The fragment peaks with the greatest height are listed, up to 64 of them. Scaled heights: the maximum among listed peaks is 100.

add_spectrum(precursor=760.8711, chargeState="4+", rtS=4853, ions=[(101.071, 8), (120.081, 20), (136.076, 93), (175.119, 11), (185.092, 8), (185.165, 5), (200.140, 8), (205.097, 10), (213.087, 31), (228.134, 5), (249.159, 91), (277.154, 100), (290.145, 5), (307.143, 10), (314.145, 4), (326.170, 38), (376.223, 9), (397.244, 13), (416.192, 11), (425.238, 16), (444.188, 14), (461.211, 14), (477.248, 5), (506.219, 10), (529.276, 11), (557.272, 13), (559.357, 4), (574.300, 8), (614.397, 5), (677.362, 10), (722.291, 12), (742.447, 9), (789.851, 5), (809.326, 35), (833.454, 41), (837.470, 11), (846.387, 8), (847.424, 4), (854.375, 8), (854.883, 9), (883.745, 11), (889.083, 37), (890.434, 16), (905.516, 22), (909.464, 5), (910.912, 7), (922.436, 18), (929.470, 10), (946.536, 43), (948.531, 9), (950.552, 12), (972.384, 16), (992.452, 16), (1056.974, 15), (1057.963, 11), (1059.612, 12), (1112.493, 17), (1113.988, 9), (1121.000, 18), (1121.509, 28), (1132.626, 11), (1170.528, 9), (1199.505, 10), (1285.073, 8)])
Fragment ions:
101.071 → imm Q
136.076 → imm Y
249.159 → a2
277.154 → b2
326.170 → internal PDL
376.223 → b3
425.238 → internal LVPD
789.851 → y13++
854.375 → y14++
854.883 → y14++ iso1
889.083 → y22+++
910.912 → y15++
992.452 → y16++
1056.974 → y17++
1112.493 → y18-NH3++
1121.000 → y18++
1121.509 → y18++ iso1
1170.528 → y19++
1199.505 → y10
Rank 1: YLVPDLVQEYIEKHNLYSSESEDRN - fairly confident
Chemical formula: C134H202N34O47
Precursor mass error: +3.0 ppm
Matched intensity: 48%
Backbone bonds with an ion: 10 of 24
Residues whose order the peaks leave open: Y1-L2, P4-L6, K13-N15, L16-N25

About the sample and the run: Material from Homo sapiens was analysed. Sample conditions: extract: diGly (K-epsilon-GG) ubiquitin remnant enrichment; method: triplex SILAC (light/medium/heavy), basic reversed-phase fractionation, Q Exactive; silac mix: light lenalidomide 1 uM, medium lenalidomide 0.1 uM, heavy DMSO; fraction: 1. Ion dissociation was performed by HCD.